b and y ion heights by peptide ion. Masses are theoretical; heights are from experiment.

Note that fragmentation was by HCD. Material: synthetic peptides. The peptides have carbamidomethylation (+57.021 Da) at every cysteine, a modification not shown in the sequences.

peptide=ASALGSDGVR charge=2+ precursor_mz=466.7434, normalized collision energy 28
(590.289 | 1.000) (y6)
(703.373 | 0.296) (y7)
(230.114 | 0.184) (b3)
(774.410 | 0.151) (y8)
(533.268 | 0.128) (y5)
(331.209 | 0.099) (y3)
(159.076 | 0.094) (b2)
(352.190 | 0.065) (y7²⁺)
(343.198 | 0.056) (b4)
(446.236 | 0.044) (y4)
(387.709 | 0.026) (y8²⁺)
(175.119 | 0.025) (y1)
(861.442 | 0.019) (y9)
(431.225 | 0.012) (y9²⁺)
(400.219 | 0.007) (b5)
(274.187 | 0.004) (y2)
(487.251 | 0.002) (b6)

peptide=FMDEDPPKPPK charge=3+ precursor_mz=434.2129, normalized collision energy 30
(663.419 | 1.000) (y6)
(341.218 | 0.880) (y3)
(332.213 | 0.720) (y6²⁺)
(566.366 | 0.311) (y5)
(244.166 | 0.164) (y2)
(511.761 | 0.142) (y9²⁺)
(778.446 | 0.107) (y7)
(147.113 | 0.082) (y1)
(279.116 | 0.074) (b2)
(1022.515 | 0.065) (y9)
(469.313 | 0.063) (y4)
(389.727 | 0.058) (y7²⁺)
(577.282 | 0.051) (y10²⁺)
(394.143 | 0.049) (b3)
(907.488 | 0.039) (y8)
(283.687 | 0.038) (y5²⁺)
(638.213 | 0.033) (b5)
(454.248 | 0.013) (y8²⁺)
(523.186 | 0.010) (b4)

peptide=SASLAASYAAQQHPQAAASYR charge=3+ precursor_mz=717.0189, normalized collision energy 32
(863.437 | 1.000) (y8)
(860.414 | 0.444) (y16²⁺)
(824.895 | 0.392) (y15²⁺)
(246.108 | 0.333) (b3)
(699.847 | 0.332) (y13²⁺)
(895.932 | 0.331) (y17²⁺)
(1000.496 | 0.310) (y9)
(664.329 | 0.282) (y12²⁺)
(781.379 | 0.250) (y14²⁺)
(159.076 | 0.244) (b2)
(1128.554 | 0.120) (y10)
(430.230 | 0.108) (b5)
(500.752 | 0.100) (y9²⁺)
(359.193 | 0.090) (b4)
(175.119 | 0.083) (y1)
(638.326 | 0.080) (y6)
(567.289 | 0.079) (y5)
(496.251 | 0.067) (y4)
(425.214 | 0.066) (y3)
(501.267 | 0.063) (b6)
(1256.613 | 0.060) (y11)
(628.810 | 0.060) (y11²⁺)
(1327.650 | 0.056) (y12)
(766.384 | 0.053) (y7)
(432.222 | 0.051) (y8²⁺)
(564.781 | 0.037) (y10²⁺)
(338.182 | 0.034) (y2)
(995.990 | 0.033) (y19²⁺)
(1398.687 | 0.032) (y13)
(952.474 | 0.030) (y18²⁺)
(692.336 | 0.014) (b14²⁺)

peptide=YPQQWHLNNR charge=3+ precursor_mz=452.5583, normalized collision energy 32
(516.289 | 1.000) (y4)
(596.802 | 0.764) (y9²⁺)
(653.348 | 0.734) (y5)
(403.205 | 0.590) (y3)
(839.427 | 0.582) (y6)
(967.486 | 0.441) (y7)
(327.178 | 0.364) (y5²⁺)
(548.276 | 0.194) (y8²⁺)
(420.217 | 0.173) (y6²⁺)
(175.119 | 0.124) (y1)
(484.246 | 0.110) (y7²⁺)
(289.162 | 0.105) (y2)
(261.123 | 0.066) (b2)
(1095.544 | 0.063) (y8)
(534.257 | 0.015) (b8²⁺)

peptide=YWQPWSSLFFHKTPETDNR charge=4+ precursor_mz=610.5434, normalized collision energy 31
(839.913 | 1.000) (y14²⁺)
(350.150 | 0.920) (b2)
(654.655 | 0.912) (y16³⁺)
(731.332 | 0.733) (y6)
(289.162 | 0.608) (y2)
(932.952 | 0.515) (y15²⁺)
(832.380 | 0.508) (y7)
(696.339 | 0.343) (y11²⁺)
(549.270 | 0.307) (y9²⁺)
(796.397 | 0.268) (y13²⁺)
(752.881 | 0.267) (y12²⁺)
(960.474 | 0.247) (y8)
(622.805 | 0.217) (y10²⁺)
(478.208 | 0.216) (b3)
(981.479 | 0.197) (y16²⁺)
(175.119 | 0.167) (y1)
(505.237 | 0.146) (y4)
(560.278 | 0.126) (y14³⁺)
(366.170 | 0.116) (y6²⁺)
(531.267 | 0.093) (y13³⁺)
(480.741 | 0.080) (y8²⁺)
(415.539 | 0.060) (y10³⁺)